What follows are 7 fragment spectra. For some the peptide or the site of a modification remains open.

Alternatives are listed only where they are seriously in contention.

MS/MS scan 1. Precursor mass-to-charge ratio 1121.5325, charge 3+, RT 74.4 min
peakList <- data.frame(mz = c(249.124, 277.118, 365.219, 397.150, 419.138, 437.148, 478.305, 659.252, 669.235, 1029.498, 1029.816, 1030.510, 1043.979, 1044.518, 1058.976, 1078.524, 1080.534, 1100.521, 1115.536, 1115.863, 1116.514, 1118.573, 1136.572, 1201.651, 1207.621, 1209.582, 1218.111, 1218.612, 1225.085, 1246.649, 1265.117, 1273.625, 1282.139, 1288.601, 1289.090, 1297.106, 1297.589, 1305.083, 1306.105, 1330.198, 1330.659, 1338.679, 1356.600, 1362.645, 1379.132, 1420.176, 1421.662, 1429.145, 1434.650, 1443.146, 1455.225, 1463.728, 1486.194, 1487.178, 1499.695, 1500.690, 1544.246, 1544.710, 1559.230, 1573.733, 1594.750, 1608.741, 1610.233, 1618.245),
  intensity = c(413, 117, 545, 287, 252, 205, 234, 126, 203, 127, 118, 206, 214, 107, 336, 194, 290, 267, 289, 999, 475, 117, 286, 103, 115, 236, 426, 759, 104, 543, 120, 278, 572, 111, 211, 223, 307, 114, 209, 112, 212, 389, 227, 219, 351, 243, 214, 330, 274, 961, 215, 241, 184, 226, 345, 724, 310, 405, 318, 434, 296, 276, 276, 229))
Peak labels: a2+ (249.124), b2+ (277.118), y3+ (365.219), b3-H2O+ (419.138), b3+ (437.148), y4+ (478.305), b5-H2O+ (669.235), y25+++ (1029.498), b16++ (1058.976), y26+++ (1078.524), p-H2O+++ (1115.536), p-NH3+++ (1115.863), y19++ (1136.572), y20-NH3++ (1209.582), y20++ (1218.111), y20++ isotope (1218.612), y11+ (1246.649), y21-NH3++ (1273.625), y21++ (1282.139), b21++ (1297.106), y22++ (1338.679), b23-NH3++ (1434.650), b23++ (1443.146), y24-NH3++ (1455.225), y24++ (1463.728), b24++ (1499.695), b26++ (1608.741)
Rank 1: EFC[Carbamidomethyl]SYLQYLEYLSQNRPPPNAYELFAK and a sodium ion in place of a proton (+21.982 Da), position not fixed by the fragments
Reliability: 40%
Close rivals: something unlisted [60%]
Neutral mass: 3361.576 Da

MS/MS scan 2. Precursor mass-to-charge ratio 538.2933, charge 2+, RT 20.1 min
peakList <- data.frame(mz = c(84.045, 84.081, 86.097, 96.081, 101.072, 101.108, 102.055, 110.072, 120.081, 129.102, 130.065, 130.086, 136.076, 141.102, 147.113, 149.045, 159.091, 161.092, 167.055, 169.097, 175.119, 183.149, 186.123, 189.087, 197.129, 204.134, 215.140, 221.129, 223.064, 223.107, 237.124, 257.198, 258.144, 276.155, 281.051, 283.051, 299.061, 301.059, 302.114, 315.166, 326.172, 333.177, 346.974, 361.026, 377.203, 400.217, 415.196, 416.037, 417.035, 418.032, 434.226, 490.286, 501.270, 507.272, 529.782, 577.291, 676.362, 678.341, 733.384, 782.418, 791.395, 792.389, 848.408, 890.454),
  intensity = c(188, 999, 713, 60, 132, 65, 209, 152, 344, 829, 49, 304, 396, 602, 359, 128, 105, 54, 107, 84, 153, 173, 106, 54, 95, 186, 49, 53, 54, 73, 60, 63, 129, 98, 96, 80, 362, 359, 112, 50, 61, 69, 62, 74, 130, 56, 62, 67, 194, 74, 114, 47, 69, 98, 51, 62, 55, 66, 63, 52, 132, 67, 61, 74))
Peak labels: E-H2O immonium (84.045), K-NH3 immonium (84.081), L/I immonium (86.097), K immonium (101.108), E immonium (102.055), y1-H2O+ (129.102), y1-NH3+ (130.086), y1+ (147.113), W immonium (159.091), b1+ (186.123), a2+ (257.198), y2-H2O+ (258.144), y2+ (276.155), y3+ (377.203), b3+ (400.217), int. DWL (415.196), y4+ (490.286), p-NH3++ (529.782), y5+ (676.362), b6-H2O+ (782.418), y6+ (791.395), y7+ (890.454)
Rank 1: [Carbamidomethyl]-KVDWLTEK
Reliability: 45%
Close rivals: K[Carbamidomethyl]VDWLTEK [25%]; something unlisted [30%]
Neutral mass: 1074.572 Da

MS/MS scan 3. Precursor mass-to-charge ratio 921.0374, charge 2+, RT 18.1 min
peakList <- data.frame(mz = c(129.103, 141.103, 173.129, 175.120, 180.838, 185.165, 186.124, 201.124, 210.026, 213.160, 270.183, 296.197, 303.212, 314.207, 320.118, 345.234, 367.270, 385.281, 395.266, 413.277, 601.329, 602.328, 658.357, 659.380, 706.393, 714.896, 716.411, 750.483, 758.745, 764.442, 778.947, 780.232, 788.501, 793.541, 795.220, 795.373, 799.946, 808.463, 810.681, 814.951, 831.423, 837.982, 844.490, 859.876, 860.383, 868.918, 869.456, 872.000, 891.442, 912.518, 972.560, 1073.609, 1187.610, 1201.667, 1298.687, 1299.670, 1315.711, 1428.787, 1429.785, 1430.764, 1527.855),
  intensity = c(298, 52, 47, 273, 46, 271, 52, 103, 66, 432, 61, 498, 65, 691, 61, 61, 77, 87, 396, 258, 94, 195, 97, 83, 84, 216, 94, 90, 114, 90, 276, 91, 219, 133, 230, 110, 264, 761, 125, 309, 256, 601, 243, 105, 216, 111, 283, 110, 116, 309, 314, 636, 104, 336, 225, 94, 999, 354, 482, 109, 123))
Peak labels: y1-H2O+ (129.103), int. TV-CO (173.129), a2+ (185.165), int. TV (201.124), b2+ (213.160), b3-H2O+ (296.197), y2+ (303.212), b3+ (314.207), a4+ (385.281), b4-H2O+ (395.266), b4+ (413.277), y9++ (601.329), y10++ (658.357), y5+ (659.380), y11-NH3++ (706.393), y11++ (714.896), y12++ (764.442), y13++ (814.951), y6+ (844.490), p-NH3++ (912.518), y7+ (972.560), y8+ (1073.609), y9+ (1201.667), y10-NH3+ (1298.687), y10+ (1315.711), y11+ (1428.787), y11+ isotope (1429.785), y12+ (1527.855)
Rank 1: VLTVINQTQK[Carbamidomethyl]ENLRK
Reliability: 55%
Close rivals: VLTVINQTQKE[Carbamidomethyl]NLRK [15%]; something unlisted [30%]
Neutral mass: 1840.060 Da

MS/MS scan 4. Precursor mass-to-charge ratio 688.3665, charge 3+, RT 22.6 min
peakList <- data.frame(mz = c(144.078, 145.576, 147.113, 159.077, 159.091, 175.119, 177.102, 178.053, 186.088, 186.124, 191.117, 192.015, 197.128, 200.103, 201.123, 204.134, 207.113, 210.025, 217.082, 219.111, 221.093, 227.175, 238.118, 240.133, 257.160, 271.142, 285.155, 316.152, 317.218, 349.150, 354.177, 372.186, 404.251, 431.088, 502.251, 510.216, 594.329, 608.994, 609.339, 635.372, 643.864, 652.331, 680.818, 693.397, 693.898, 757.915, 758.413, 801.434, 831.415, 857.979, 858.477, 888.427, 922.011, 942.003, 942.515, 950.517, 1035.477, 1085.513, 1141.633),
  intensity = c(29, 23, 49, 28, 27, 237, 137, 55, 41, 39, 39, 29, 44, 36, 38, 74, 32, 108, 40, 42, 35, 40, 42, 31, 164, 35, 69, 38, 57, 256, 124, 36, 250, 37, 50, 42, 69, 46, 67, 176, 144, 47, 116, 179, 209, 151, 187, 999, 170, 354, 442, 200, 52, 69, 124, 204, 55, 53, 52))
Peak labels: y1+ (175.119), int. GQ (186.088), int. IS (201.123), int. SE (217.082), b2+ (221.093), int. SEV (316.152), b3+ (349.150), y9++ (594.329), y10++ (643.864), y11++ (693.397), y11++ isotope (693.898), y12++ (757.915), y12++ isotope (758.413), y13++ (801.434), y14++ (857.979), y14++ isotope (858.477), y15++ (922.011), y16-NH3++ (942.003), y16++ (950.517)
Rank 1: YGQISEVVVVK[Carbamidomethyl]DRETQR
Reliability: 35%
Close rivals: YGQISEVVVVKDRE[Carbamidomethyl]TQR [20%]; YGQISEVVVVKD[Carbamidomethyl]RETQR [15%]; something unlisted [30%]
Neutral mass: 2062.078 Da

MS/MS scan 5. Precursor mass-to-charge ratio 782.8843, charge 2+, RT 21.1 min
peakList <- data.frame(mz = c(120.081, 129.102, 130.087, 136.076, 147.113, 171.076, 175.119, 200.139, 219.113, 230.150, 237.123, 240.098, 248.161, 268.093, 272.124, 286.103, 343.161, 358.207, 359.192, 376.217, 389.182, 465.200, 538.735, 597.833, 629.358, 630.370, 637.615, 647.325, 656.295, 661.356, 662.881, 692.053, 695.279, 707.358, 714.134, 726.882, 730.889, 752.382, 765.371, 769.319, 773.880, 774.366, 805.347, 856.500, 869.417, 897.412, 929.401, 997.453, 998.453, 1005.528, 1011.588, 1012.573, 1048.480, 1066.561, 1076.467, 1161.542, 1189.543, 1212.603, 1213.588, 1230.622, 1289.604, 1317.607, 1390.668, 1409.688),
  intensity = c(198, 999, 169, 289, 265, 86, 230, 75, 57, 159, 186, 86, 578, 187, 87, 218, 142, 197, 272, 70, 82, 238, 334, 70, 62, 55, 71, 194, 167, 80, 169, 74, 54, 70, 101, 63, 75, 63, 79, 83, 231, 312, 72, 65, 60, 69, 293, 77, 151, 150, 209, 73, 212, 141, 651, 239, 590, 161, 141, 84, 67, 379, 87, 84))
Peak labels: F immonium (120.081), a1+ (129.102), y1-NH3+ (130.087), y1+ (147.113), y2-H2O+ (230.150), y2+ (248.161), b2+ (272.124), y3-H2O+ (358.207), y3-NH3+ (359.192), y3+ (376.217), b7++ (465.200), b8++ (538.735), y10++ (647.325), p-H2O++ (773.880), p-NH3++ (774.366), b7+ (929.401), b8+ (1076.467), b9+ (1189.543), a10+ (1289.604), b10+ (1317.607), y11-H2O+ (1390.668)
Rank 1: [Carbamidomethyl]-VDEERENFLQTK
Reliability: 70%
Close rivals: something unlisted [30%]
Neutral mass: 1563.754 Da

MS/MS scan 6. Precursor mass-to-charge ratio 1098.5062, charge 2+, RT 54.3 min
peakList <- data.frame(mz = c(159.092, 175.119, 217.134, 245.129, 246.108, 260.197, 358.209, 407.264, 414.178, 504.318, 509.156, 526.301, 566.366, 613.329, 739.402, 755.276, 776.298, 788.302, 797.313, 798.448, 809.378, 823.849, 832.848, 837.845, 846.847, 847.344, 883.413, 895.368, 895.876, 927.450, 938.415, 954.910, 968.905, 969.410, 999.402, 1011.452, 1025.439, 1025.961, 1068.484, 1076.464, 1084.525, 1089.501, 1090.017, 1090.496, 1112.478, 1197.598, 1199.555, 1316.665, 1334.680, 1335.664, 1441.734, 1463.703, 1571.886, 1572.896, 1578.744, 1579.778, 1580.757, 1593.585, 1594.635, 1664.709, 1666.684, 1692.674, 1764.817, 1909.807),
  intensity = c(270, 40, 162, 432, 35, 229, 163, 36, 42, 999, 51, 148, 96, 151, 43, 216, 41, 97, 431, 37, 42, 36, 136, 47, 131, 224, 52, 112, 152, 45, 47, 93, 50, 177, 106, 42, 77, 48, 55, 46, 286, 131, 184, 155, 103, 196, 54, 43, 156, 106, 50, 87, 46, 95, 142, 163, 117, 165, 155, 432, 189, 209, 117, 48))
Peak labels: W immonium (159.092), int. PF-CO (217.134), int. PF (245.129), b3+ (246.108), y2+ (260.197), int. PFI (358.209), y3+ (407.264), b4-H2O+ (414.178), y4+ (504.318), b13-H2O++ (788.302), b13++ (797.313), b14-H2O++ (837.845), b14++ (846.847), b14++ isotope (847.344), b15++ (895.368), b15++ isotope (895.876), b16++ (968.905), b8+ (999.402), b17++ (1025.439), y9+ (1084.525), p-H2O++ (1089.501), b9+ (1112.478), y10+ (1197.598), y11-H2O+ (1316.665), y11+ (1334.680), y12+ (1463.703), y13+ (1578.744), b14+ (1692.674), y14+ (1764.817)
Rank 1: SGTWWDEHLSEENVPFIK, carrying a sodium ion in place of a proton (+21.982 Da) at an undetermined site
Reliability: 90%
Protein match: Large ribosomal subunit protein uL3m (MRPL3, P09001) | Position in protein: 45-62 | Neutral mass: 2194.998 Da

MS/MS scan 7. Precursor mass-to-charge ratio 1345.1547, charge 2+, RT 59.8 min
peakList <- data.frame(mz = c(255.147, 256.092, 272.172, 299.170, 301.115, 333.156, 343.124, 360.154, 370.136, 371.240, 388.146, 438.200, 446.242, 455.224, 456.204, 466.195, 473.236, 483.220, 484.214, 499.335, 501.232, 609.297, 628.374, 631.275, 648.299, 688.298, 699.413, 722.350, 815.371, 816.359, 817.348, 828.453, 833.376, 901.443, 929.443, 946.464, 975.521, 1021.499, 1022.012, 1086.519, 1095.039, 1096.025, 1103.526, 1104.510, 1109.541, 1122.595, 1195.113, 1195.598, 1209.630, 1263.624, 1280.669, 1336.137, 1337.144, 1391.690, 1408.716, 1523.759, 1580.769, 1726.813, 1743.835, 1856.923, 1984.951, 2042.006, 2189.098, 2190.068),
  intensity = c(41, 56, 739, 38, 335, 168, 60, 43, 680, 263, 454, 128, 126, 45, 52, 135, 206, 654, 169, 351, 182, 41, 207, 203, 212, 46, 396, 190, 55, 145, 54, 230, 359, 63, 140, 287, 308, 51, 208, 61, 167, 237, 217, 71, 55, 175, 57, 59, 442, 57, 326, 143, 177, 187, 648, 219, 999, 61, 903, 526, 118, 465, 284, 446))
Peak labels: y2-NH3+ (255.147), y2+ (272.172), int. GQL (299.170), b3+ (301.115), int. FGQ (333.156), a4+ (360.154), b4-H2O+ (370.136), y3+ (371.240), b4+ (388.146), int. IFGQ (446.242), a5+ (473.236), b5-H2O+ (483.220), y4+ (499.335), b5+ (501.232), y5+ (628.374), b6+ (648.299), y6+ (699.413), b8-H2O+ (815.371), b8-NH3+ (816.359), y7+ (828.453), b8+ (833.376), b9-NH3+ (929.443), b9+ (946.464), y8+ (975.521), y18++ (1021.499), y19-NH3++ (1086.519), y19++ (1095.039), b10+ (1109.541), y9+ (1122.595), y21++ (1195.113), y10+ (1209.630), y11-NH3+ (1263.624), y11+ (1280.669), p-H2O++ (1336.137), y12-NH3+ (1391.690), y12+ (1408.716), y13+ (1523.759), y14+ (1580.769), y15-NH3+ (1726.813), y15+ (1743.835), y16+ (1856.923), y17+ (1984.951), y18+ (2042.006), y19+ (2189.098)
Rank 1: GGE[Carbamidomethyl]SIFGQLYGDQASFFEAEKVPR
Reliability: 40%
Close rivals: [Carbamidomethyl]-GGESIFGQLYGDQASFFEAEKVPR [25%]; something unlisted [35%]
Neutral mass: 2688.295 Da

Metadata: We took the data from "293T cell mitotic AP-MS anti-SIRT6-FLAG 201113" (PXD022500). The material is from Homo sapiens. Recorded for this sample: strain: HEK293T; material: cells; treatment: paclitaxel (mitotic arrest); time: mitosis; medium: DMEM with 10% fetal bovine serum; extract: anti-FLAG immunoprecipitation, in-gel digest. Protein cleavage by trypsin. How were the spectra acquired? On Q Exactive HF, using HCD.